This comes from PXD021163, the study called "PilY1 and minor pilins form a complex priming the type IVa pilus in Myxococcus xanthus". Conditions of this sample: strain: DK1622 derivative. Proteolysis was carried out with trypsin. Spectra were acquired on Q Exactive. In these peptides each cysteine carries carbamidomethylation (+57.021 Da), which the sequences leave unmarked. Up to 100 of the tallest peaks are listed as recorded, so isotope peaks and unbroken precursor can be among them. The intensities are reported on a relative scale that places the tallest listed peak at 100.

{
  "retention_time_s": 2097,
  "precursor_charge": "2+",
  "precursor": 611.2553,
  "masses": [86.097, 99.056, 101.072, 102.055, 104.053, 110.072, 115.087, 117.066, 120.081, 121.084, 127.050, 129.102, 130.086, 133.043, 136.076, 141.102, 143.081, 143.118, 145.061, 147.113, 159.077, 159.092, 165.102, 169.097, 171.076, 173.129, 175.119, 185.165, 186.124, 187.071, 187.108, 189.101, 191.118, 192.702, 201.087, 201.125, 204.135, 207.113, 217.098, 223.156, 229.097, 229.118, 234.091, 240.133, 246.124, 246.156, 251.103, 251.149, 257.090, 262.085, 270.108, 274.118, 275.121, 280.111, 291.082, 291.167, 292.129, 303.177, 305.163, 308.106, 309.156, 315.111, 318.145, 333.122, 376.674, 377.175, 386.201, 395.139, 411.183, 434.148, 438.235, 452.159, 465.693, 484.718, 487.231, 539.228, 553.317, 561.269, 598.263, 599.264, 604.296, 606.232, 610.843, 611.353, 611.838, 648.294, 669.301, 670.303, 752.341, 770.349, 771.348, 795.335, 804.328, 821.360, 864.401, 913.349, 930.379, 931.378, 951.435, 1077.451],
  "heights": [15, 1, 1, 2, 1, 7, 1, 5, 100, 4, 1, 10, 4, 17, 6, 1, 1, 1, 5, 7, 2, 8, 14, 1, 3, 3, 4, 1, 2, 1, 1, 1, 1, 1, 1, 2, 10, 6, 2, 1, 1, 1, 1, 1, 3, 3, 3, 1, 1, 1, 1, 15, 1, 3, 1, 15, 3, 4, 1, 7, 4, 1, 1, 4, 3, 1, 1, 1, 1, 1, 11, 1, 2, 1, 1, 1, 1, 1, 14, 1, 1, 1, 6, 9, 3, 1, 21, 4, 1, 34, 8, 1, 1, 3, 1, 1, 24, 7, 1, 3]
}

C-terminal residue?
The residue is lysine (K).

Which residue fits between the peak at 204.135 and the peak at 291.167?
Peak-to-peak difference 87.032; matches serine (S), residue mass 87.032.

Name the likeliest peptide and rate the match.
GSFCTACFSGK
Chance of being right: 99%

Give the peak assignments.
  117.07 a2
  120.08 imm F
  121.08 imm F 13C
  127.05 b2-H2O
  129.10 y1-H2O
  130.09 y1-NH3
  133.04 imm C(cam)
  145.06 b2
  147.11 y1
  186.12 y2-H2O
  187.11 y2-NH3
  204.14 y2
  234.09 internal CT-CO
  262.09 internal CT
  274.12 b3-H2O
  275.12 b3-H2O 13C
  280.11 internal FC-CO
  291.17 y3
  292.13 b3
  308.11 internal FC
  315.11 internal CTA-H2O
  333.12 internal CTA
  376.67 y7-H2O++
  377.18 y7-H2O++ 13C
  395.14 internal SFC
  434.15 b4-H2O
  438.24 y4
  452.16 b4
  465.69 y8++
  539.23 y9++
  598.26 y5
  599.26 y5 13C
  606.23 b6-H2O
  669.30 y6
  670.30 y6 13C
  752.34 y7-H2O
  770.35 y7
  771.35 y7 13C
  930.38 y8
  931.38 y8 13C
  1077.45 y9

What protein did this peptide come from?
Amidophosphoribosyltransferase (purF, Q1DDB0), residues 450 to 460.

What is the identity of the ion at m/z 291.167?
For m/z 291.167, the assignment is y3: the last 3 residues (SGK), charge 1+.

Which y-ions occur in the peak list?
y1, y2, y3, y4, y5, y6, y7, y8 and y9.